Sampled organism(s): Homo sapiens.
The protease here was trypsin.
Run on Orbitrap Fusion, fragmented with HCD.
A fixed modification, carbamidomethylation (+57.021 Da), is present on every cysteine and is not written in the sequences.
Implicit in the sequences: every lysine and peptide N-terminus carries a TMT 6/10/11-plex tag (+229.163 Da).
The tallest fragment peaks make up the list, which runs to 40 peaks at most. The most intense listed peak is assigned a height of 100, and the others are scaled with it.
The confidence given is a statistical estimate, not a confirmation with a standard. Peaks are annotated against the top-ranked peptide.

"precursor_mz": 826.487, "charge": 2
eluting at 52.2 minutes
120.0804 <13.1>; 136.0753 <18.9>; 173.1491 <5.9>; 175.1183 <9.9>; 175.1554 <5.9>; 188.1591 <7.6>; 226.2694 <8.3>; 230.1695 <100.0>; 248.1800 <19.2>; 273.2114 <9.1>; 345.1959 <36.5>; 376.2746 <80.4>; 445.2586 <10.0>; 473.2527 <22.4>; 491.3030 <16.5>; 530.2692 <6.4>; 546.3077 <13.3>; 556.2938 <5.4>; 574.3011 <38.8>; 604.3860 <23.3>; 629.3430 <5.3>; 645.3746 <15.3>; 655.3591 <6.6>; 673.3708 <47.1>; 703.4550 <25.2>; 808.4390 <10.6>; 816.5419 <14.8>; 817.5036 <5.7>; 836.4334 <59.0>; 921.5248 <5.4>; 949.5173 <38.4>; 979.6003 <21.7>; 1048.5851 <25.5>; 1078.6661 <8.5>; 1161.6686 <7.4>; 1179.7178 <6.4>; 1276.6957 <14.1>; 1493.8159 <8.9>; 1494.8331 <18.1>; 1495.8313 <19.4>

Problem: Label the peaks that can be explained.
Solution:
136.08 → immonium Y
230.17 → whole tag
345.20 → b1+
376.27 → y1+
445.26 → a2+
473.25 → b2+
491.30 → y2+
546.31 → a3+
556.29 → b3-H2O+
574.30 → b3+
604.39 → y3+
645.37 → a4+
655.36 → b4-H2O+
673.37 → b4+
703.46 → y4+
808.44 → a5+
816.54 → y5+
836.43 → b5+
921.52 → a6+
949.52 → b6+
979.60 → y6+
1048.59 → b7+
1078.67 → y7+
1161.67 → b8+
1179.72 → y8+
1276.70 → b9+

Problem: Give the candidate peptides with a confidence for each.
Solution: DQTVYIVLDK
How sure: 0.99